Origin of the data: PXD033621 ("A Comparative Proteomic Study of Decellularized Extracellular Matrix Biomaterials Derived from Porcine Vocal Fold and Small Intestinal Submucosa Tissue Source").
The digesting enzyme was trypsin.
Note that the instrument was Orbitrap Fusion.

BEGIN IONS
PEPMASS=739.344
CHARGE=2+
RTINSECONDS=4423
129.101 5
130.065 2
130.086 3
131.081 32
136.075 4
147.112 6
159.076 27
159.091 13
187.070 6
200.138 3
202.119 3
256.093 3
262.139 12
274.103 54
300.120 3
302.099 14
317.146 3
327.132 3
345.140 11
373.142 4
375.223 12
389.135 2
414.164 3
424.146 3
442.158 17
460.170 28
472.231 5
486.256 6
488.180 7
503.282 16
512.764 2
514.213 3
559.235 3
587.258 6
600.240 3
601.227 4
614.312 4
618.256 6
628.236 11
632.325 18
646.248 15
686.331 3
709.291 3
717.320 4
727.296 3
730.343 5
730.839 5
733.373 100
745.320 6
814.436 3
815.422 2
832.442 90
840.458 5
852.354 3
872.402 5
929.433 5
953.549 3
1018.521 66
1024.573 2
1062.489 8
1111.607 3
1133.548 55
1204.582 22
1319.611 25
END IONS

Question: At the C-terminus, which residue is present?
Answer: Lysine [K].

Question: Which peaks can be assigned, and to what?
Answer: 147.112: y1 +K, 262.139: y2 +D, 375.223: y3 +L, 503.282: y4 +Q, 632.325: y5 +E, 733.373: y6 +T, 832.442: y7 +V, 1018.521: y8 +W, 1133.548: y9 +D, 1204.582: y10 +A, 1319.611: y11 +D, 159.076: b2 +SA, 274.103: b3 +D, 345.140: b4 +A, 460.170: b5 +D, 646.248: b6 +W, 745.320: b7 +V, 129.101: y1-H2O, 130.086: y1-NH3, 486.256: y4-NH3, 614.312: y5-H2O, 814.436: y7-H2O, 256.093: b3-H2O, 327.132: b4-H2O, 442.158: b5-H2O, 628.236: b6-H2O, 131.081: a2, 317.146: a4, 618.256: a6, 717.320: a7, 730.343: precursor-H2O++, 187.070: int. AD, 302.099: int. DAD, 488.180: int. DADW, 159.091: Imm-W, 730.839: precursor-H2O++ M+1

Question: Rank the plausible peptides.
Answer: SADADWVTEQLDK
Reliability: firm

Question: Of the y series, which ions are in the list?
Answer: y1, y2, y3, y4, y5, y6, y7, y8, y9, y10 and y11.

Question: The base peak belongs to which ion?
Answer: m/z: 733.373 | Ion: y6 | Description: the last 6 residues (TEQLDK), charge 1+

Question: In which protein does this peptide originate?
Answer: Complement factor B (CFB, Q03710), residues 329 to 341; number of other genes with the same peptide: 11.

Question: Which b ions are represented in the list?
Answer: b2, b3, b4, b5, b6 and b7.